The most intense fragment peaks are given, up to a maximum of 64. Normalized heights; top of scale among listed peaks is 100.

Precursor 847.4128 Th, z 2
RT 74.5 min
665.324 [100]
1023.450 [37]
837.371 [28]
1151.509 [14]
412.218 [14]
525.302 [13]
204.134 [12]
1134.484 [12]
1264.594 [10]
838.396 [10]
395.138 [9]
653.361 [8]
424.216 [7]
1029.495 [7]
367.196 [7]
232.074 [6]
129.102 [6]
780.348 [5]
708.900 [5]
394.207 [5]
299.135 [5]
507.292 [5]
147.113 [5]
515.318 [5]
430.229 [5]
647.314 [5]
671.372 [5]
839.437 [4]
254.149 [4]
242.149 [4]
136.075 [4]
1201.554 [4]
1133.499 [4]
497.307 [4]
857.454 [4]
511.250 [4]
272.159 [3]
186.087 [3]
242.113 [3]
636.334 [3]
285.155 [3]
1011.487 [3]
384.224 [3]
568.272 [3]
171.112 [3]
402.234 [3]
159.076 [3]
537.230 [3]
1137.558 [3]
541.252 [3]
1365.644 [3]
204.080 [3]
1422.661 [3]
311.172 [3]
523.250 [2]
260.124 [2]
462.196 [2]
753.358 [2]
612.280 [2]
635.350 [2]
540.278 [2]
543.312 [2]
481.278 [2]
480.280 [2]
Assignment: LGTGTLQWGDPGSGYGK
ID confidence: very high
Close rivals: n/a
Mods: none
Elemental formula: C75H112N20O25
Mass error: +0.2 ppm
Explained intensity: 81%
Cleavages seen: 15 of 16
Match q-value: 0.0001
From protein: NADP-dependent oxidoreductase domain-containing protein (AXG93_3661s1300, A0A176VMD5)
Residues: 76-92
Protein's organism: Marchantia polymorpha
Residues whose order the peaks leave open: L1-G2
Marked peaks: y1 +K = 147.113; y2 +G = 204.134; y3 +Y = 367.196; y4 +G = 424.216; y5 +S = 511.250; y6 +G = 568.272; y7 +P = 665.324; y8 +D = 780.348; y9 +G = 837.371; y10 +W = 1023.450; y11 +Q = 1151.509; y12 +L = 1264.594; y13 +T = 1365.644; y14 +G = 1422.661; b2 +LG = 171.112; b3 +T = 272.159; b5 +GT = 430.229; b6 +L = 543.312; b7 +Q = 671.372; b8 +W = 857.454; b10 +GD = 1029.495; y1-H2O = 129.102; y7-H2O = 647.314; y11-H2O = 1133.499; y11-NH3 = 1134.484; y15-H2O++ = 753.358; b3-H2O = 254.149; b4-H2O = 311.172; b5-H2O = 412.218; b6-H2O = 525.302; b7-H2O = 653.361; b8-H2O = 839.437; b10-H2O = 1011.487; a5 = 402.234; a6 = 515.318; GT internal = 159.076; PGS internal = 242.113; LQ internal = 242.149; TGT internal = 260.124; PGSG internal = 299.135; PGSGY internal = 462.196; imm. Y = 136.075

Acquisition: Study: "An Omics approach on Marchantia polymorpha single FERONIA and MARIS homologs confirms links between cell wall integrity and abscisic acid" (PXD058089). Species of origin: Marchantia polymorpha. The sample: run type: fraction series; material: thallus with rhizoids; pooled conditions: Tak-1, Tak-2, Mpfer-1, Mpmri-1; extract: strong cation exchange fractionation; fraction: SCX fraction 7. The protease here was trypsin. The instrument was Q Exactive Plus, and the fragmentation method was HCD.